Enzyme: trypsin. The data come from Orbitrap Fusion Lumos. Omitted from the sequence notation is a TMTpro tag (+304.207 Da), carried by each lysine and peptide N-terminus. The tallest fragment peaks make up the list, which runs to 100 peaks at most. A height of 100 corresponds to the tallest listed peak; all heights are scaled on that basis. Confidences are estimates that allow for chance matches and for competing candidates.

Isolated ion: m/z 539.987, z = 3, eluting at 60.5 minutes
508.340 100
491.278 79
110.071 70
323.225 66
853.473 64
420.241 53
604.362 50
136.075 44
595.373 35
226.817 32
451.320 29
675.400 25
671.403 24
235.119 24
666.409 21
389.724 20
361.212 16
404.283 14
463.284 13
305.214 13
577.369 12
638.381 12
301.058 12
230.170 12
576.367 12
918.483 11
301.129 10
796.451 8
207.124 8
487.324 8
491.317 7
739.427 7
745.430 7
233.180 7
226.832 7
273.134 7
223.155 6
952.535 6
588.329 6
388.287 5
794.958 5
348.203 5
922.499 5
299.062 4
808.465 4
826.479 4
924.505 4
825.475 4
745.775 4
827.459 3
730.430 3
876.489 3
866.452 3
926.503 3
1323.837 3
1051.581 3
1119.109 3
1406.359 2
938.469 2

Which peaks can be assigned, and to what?
508.340: y2 | 853.473: b6 | 595.373: y3 | 451.320: y1 | 666.409: y4 | 404.283: b1 | 305.214: intact tag | 638.381: b3 | 796.451: b5 | 491.317: b2 | 739.427: b4 | 952.535: b7 | 825.475: a6

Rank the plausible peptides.
VSFTGGVASGK (prob. 0.99)